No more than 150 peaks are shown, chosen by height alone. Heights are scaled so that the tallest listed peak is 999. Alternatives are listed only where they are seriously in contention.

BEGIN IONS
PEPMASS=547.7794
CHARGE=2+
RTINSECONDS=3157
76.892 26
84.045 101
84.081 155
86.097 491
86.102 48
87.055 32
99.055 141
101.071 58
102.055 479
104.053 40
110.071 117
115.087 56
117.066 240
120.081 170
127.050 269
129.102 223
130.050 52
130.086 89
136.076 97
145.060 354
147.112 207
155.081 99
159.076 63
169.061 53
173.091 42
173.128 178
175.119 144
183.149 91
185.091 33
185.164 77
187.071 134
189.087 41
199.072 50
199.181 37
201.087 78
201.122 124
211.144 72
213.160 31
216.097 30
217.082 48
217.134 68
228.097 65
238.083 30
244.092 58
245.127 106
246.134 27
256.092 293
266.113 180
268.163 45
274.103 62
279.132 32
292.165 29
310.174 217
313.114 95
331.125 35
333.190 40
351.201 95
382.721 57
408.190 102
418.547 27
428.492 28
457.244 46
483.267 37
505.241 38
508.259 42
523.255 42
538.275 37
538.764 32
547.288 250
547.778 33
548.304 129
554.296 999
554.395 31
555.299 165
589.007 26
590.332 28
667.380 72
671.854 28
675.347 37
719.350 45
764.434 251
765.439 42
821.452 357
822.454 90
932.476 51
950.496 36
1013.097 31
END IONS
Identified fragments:
  147.112 y1
  310.174 y2
  457.244 y3
  554.296 y4
  667.380 y5
  764.434 y6
  382.721 y6++
  821.452 y7
  950.496 y8
  145.060 b2
  274.103 b3
  331.125 b4
  129.102 y1-H2O
  130.086 y1-NH3
  292.165 y2-H2O
  127.050 b2-H2O
  256.092 b3-H2O
  313.114 b4-H2O
  523.255 b6-H2O
  117.066 a2
  547.778 precursor++
  155.081 int(GP)
  159.076 int(EG-CO)
  169.061 int(EG-H2O)
  183.149 int(PL-CO)
  187.071 int(EG)
  189.087 int(SE-CO)
  199.072 int(SE-H2O)
  211.144 int(PL)
  217.082 int(SE)
  217.134 int(PF-CO)
  245.127 int(PF)
  268.163 int(GPL)
  408.190 int(PFY)
  84.045 E-H2O immonium
  84.081 K-NH3 immonium
  86.097 L/I immonium
  102.055 E immonium
  120.081 F immonium
  136.076 Y immonium
  555.299 y4 isotope
  765.439 y6 isotope
  822.454 y7 isotope
Sequence: GSEGPLPFYK
ID confidence: 99%
Lower-ranked matches: n/a
Theoretical neutral mass: 1093.5444 Da
Precursor mass error: -0.1 ppm
Cleavages seen: 8 of 9
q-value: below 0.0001

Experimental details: Sample source (organism): Bos taurus. Cleavage enzyme: trypsin. Instrument for these spectra: Q Exactive HF.